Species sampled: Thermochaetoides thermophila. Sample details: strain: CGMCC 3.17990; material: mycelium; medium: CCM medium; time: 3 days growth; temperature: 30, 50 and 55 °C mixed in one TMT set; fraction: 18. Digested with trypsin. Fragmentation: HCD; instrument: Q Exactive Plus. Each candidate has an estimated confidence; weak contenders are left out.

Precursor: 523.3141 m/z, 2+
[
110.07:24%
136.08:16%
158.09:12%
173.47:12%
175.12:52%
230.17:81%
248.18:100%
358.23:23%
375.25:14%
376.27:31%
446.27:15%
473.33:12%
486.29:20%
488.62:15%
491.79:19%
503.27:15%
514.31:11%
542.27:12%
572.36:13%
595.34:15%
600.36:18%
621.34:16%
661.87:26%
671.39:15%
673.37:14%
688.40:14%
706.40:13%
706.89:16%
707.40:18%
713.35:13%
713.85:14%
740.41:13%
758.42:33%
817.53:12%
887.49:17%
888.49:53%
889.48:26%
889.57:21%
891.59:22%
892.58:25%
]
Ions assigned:
mz,ion
175.12,y1
446.27,y4
688.40,y6
358.23,b1
600.36,b3
671.39,b4
758.42,b5
158.09,y1-NH3
740.41,b5-H2O
572.36,a3
514.31,p-H2O^2
230.17,cleaved tag
Possible sequences:
* (tmt)-QLEASIR [0.80]
* (tmt)-QLESALR [0.15]
More than one sequence is compatible with the scan.
Measured neutral mass: 1044.614 Da